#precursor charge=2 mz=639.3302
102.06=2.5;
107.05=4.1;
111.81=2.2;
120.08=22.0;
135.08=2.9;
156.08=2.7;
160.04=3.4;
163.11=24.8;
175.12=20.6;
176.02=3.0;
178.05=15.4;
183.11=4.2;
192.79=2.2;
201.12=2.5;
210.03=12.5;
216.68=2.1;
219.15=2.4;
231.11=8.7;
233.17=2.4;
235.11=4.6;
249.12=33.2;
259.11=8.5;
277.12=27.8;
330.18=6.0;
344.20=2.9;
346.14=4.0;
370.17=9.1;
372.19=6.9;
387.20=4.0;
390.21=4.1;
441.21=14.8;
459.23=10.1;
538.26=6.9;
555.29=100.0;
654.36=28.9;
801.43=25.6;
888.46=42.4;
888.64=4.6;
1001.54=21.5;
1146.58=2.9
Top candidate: EFLSFVPAPDR
Confidence: 0.99
PTMs: none
Chemical formula: C60H88N14O17
Bond coverage: 7 of 10
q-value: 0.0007
Protein: Protein-arginine deiminase type-4 (PADI4, Q9UM07)
Protein's organism: Homo sapiens
Measured neutral mass: 1276.646 Da
Specificity: one end was not made by the enzyme
Residues the ladder does not order: E1-F2, P7-A8, P9-D10
What each peak is: 175.12 = y1+ | 387.20 = y3+ | 555.29 = y5+ | 654.36 = y6+ | 801.43 = y7+ | 888.46 = y8+ | 1001.54 = y9+ | 277.12 = b2+ | 390.21 = b3+ | 370.17 = y3-NH3+ | 441.21 = y4-NH3+ | 538.26 = y5-NH3+ | 259.11 = b2-H2O+ | 372.19 = b3-H2O+ | 459.23 = b4-H2O+ | 102.06 = a1+ | 249.12 = a2+ | 183.11 = internal-LS-H2O | 201.12 = internal-LS | 235.11 = internal-SF | 344.20 = internal-FVP | 120.08 = immonium F

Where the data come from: Protease: trypsin. Instrument: Q Exactive, HCD.